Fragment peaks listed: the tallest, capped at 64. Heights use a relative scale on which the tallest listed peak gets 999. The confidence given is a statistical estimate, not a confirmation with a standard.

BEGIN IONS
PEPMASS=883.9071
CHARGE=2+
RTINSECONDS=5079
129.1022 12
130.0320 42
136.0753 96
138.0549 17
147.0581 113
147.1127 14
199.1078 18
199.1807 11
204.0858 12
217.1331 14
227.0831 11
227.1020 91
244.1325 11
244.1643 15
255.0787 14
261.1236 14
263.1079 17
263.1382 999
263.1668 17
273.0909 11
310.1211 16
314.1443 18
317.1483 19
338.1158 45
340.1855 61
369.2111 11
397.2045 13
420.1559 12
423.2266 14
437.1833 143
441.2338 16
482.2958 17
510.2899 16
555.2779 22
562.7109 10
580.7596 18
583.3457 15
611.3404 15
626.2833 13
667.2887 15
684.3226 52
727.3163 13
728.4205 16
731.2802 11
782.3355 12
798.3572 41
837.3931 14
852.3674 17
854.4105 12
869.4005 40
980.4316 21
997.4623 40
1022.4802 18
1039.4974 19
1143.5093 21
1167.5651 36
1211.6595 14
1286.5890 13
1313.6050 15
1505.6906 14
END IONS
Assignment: GLPELTNENAQYC[Propionamide]PF, probability 0.99
Mods: propionamide on C13
Theoretical neutral mass: 1765.7981 Da
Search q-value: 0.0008
Protein match: Glycogen debranching enzyme (AGL, P35573)
Protein positions: 1499-1513
Species: Homo sapiens
Measured neutral mass: 1765.800 Da
Stretches of unproven order: G1-E4, N7-E8, N9-A10, P14-F15
Peak annotations: 263.1382 is y_2; 437.1833 is y_3; 136.0753 is immonium Y; 227.1020 is int PE; 340.1855 is int LPE; 338.1158 is int YC[Propionamide]; 1167.5651 is b_11; 555.2779 is int PELTN; 1039.4974 is b_10; 1022.4802 is b_10-NH3; 314.1443 is int NAQ; 199.1078 is int PE-CO; 482.2958 is a_5; 510.2899 is b_5; 441.2338 is int PELT; 310.1211 is int YC[Propionamide]-CO; 1313.6050 is b_12-NH3; 611.3404 is b_6; 583.3457 is a_6; 837.3931 is b_8-NH3; 397.2045 is b_4; 854.4105 is b_8; 369.2111 is a_4

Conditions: The analysed material came from Homo sapiens. Experimental condition: material: brain tissue, Brodmann area 39; extract: sarkosyl-insoluble fraction; clinical group: Pick's disease. Proteolysis was carried out with trypsin. Fragmentation: HCD; instrument: Q Exactive HF.